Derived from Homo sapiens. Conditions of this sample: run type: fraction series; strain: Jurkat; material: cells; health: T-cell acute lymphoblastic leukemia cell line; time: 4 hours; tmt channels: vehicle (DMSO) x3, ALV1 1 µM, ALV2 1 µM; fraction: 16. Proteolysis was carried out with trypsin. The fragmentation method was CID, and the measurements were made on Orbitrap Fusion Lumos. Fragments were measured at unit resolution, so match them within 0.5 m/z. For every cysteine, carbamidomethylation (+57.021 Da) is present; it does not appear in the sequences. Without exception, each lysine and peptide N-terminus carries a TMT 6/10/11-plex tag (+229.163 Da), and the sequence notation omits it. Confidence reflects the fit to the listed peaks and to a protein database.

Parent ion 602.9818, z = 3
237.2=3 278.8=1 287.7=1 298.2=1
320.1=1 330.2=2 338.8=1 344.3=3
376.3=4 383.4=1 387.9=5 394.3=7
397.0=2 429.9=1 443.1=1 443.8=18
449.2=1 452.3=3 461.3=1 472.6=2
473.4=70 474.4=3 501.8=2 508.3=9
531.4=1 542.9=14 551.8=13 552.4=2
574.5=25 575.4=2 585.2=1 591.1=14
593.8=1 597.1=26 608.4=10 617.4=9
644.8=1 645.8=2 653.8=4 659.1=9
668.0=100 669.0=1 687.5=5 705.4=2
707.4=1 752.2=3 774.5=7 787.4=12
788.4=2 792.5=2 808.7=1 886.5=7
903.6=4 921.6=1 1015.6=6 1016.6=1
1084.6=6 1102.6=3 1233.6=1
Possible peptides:
- GDEQQVESMTPK (prob. 99%)
Calculated monoisotopic mass: 1805.9235 Da
Precursor error: +0.0 ppm
Explained intensity: 87%
Bond coverage: 8 of 11
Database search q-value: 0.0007
Taxon: Homo sapiens
Residues the ladder does not order: G1-Q4
Ion assignments: y2++ = 237.2, b4++ = 330.2, y1 = 376.3, b5++ = 394.3, b6++ = 443.8, y6-H2O++ = 452.3, y2 = 473.4, y2 isotope = 474.4, b7++ = 508.3, b8-H2O++ = 542.9, b8++ = 551.8, y3 = 574.5, y3 isotope = 575.4, precursor-H2O+++ = 597.1, b9-H2O++ = 608.4, b9++ = 617.4, b10-H2O++ = 659.1, b10++ = 668.0, y4-H2O = 687.5, y4 = 705.4, y5-H2O = 774.5, b5 = 787.4, b5 isotope = 788.4, y5 = 792.5, b6 = 886.5, y6-H2O = 903.6, y6 = 921.6, b7 = 1015.6, b7 isotope = 1016.6, b8-H2O = 1084.6, b8 = 1102.6, b9 = 1233.6